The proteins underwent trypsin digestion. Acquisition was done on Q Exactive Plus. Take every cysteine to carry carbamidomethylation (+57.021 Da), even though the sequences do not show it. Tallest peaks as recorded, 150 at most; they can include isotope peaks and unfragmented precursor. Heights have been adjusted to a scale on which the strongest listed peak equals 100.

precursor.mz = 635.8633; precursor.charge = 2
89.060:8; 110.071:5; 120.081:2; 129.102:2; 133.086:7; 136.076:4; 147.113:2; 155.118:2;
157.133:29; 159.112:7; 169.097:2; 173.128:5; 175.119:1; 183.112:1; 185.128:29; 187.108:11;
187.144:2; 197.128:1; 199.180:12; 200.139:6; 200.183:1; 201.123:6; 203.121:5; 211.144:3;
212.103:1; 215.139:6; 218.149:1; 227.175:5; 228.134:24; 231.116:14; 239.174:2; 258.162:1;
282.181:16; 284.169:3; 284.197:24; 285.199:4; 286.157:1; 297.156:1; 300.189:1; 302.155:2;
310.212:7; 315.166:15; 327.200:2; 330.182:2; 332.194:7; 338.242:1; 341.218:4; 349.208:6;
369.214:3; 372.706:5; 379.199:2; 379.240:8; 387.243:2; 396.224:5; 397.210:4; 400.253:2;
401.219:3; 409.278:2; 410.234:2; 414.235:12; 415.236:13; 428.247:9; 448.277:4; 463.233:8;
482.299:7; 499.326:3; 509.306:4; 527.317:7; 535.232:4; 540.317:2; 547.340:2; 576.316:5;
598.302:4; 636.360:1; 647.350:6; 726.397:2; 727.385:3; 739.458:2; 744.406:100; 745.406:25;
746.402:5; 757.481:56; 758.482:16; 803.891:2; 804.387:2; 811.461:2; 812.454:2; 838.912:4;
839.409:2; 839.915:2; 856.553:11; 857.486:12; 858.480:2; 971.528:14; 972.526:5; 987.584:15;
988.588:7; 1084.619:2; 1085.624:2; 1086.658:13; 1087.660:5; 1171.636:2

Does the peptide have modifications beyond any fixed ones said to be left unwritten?
No, there is none to report.

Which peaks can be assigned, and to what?
m/z 147.113: y1
m/z 218.149: y2
m/z 332.194: y3
m/z 463.233: y4
m/z 576.316: y5
m/z 647.350: y6
m/z 744.406: y7
m/z 372.706: y7++
m/z 857.486: y8
m/z 971.528: y9
m/z 1084.619: y10
m/z 1171.636: y11
m/z 187.108: b2
m/z 300.189: b3
m/z 414.235: b4
m/z 527.317: b5
m/z 129.102: y1-H2O
m/z 200.139: y2-H2O
m/z 201.123: y2-NH3
m/z 315.166: y3-NH3
m/z 727.385: y7-NH3
m/z 169.097: b2-H2O
m/z 282.181: b3-H2O
m/z 396.224: b4-H2O
m/z 397.210: b4-NH3
m/z 509.306: b5-H2O
m/z 159.112: a2
m/z 499.326: a5
m/z 341.218: internal-LNL
m/z 428.247: internal-SLNL
m/z 598.302: internal-PALMNA
m/z 745.406: y7 iso1
m/z 972.526: y9 iso1
m/z 1085.624: y10 iso1

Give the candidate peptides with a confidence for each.
* VSLNLPALMNAK [0.99]

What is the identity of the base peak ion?
That peak, m/z 744.406, is y7: the last 7 residues (PALMNAK), charge 1+.